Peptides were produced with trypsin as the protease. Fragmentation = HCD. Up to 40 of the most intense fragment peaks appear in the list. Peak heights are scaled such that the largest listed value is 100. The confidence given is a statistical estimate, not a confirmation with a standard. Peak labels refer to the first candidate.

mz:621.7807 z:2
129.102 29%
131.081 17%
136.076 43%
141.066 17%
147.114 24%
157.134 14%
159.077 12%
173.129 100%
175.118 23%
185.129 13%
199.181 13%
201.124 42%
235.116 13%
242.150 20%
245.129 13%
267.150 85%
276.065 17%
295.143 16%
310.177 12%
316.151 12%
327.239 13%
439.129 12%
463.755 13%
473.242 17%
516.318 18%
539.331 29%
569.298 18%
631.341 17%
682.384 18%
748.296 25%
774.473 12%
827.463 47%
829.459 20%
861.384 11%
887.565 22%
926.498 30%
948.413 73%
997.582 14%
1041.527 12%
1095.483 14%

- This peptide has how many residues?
  9 residues long.

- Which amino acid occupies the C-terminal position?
  K (lysine).

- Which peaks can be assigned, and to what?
  147.11	y1
310.18	y2
473.24	y3
748.30	y5
861.38	y6
948.41	y7
1095.48	y8
295.14	b2
129.10	y1-H2O
267.15	a2
439.13	int. C(cam)DY
136.08	immonium Y

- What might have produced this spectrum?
  FFSLC(cam)DYYK
Confidence: very strong, 99%